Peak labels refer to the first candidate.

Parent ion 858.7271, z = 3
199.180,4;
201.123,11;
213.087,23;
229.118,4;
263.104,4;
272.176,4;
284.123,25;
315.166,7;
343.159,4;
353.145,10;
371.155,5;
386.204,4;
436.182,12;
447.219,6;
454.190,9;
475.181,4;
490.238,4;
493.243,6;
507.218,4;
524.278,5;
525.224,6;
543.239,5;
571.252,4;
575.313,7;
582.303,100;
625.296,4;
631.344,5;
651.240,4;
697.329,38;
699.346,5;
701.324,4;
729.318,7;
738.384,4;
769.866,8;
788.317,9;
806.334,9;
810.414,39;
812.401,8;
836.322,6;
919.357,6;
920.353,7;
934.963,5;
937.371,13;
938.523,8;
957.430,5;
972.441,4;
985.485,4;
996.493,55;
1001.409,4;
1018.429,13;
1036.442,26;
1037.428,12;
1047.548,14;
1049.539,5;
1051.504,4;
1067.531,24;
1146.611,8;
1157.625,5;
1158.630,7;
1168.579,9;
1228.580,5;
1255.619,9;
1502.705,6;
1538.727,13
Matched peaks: 582.303 = y4; 697.329 = y5 +D; 810.414 = y6 +I; 996.493 = y7 +W; 1067.531 = y8 +A; 1168.579 = y9 +T; 1255.619 = y10 +S; 1538.727 = y13 +PDA; 769.866 = y13(2+); 201.123 = b2 +SI; 315.166 = b3 +N; 386.204 = b4 +A; 806.334 = b8; 937.371 = b9 +M; 1036.442 = b10 +V; 490.238 = y7-NH3(2+); 788.317 = b8-H2O; 919.357 = b9-H2O; 920.353 = b9-NH3; 972.441 = b10-CH4SO; 1018.429 = b10-H2O; 213.087 = int. PD; 229.118 = int. ID; 284.123 = int. PDA; 371.155 = int. PDAS; 543.239 = int. PDASTA
Likeliest peptide: SINASDM(ox)AMVPDASTAWIDPFYR 98%
Mods: oxidation on M7
Monoisotopic mass: 2573.1567 Da
Precursor error: +1.1 ppm
Matched intensity: 67%
Order not fixed by the main ion series: S1-I2, S5-A8, P11-A13, P20-R23

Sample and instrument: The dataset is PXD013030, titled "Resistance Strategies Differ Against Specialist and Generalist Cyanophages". The sample: organism: Synechococcus; treatment: uninfected. Proteolysis: trypsin. Spectra were recorded on Q Exactive using HCD fragmentation.